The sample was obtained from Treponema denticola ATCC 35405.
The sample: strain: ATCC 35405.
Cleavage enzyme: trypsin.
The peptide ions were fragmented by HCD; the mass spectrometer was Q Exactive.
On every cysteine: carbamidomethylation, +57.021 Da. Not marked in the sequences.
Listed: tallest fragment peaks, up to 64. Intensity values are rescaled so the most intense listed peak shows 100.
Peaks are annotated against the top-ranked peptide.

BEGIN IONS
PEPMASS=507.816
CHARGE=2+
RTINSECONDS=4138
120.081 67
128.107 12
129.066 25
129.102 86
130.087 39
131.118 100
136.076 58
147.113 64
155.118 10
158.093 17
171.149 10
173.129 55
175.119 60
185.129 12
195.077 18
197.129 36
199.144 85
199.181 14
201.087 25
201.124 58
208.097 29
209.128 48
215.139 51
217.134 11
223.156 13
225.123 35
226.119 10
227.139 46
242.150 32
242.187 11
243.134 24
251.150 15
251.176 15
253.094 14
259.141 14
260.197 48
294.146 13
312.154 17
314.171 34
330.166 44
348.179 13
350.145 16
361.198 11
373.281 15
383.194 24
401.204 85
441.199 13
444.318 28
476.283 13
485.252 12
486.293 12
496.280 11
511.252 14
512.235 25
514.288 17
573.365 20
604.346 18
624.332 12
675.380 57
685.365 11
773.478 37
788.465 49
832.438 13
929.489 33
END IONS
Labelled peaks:
| m/z | ion |
|---|---|
| 147.113 | y(1) +K |
| 260.197 | y(2) +L |
| 373.281 | y(3) +I |
| 444.318 | y(4) +A |
| 573.365 | y(5) +E |
| 773.478 | y(7) +SL |
| 242.150 | b(2) +LQ |
| 129.102 | y(1)-18 |
| 130.087 | y(1)-17 |
| 242.187 | y(2)-18 |
| 225.123 | b(2)-17 |
| 312.154 | b(3)-17 |
| 624.332 | b(6)-18 |
Suggested sequence: LQSLEAILK (secure)
Mods: none | Elemental formula: C46H83N11O14 | Theoretical neutral mass: 1013.6121 Da | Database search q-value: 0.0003 | Protein's organism: Treponema denticola | Precursor neutral mass: 1013.617 Da | Order not shown by the fragments: L1-Q2, S3-L4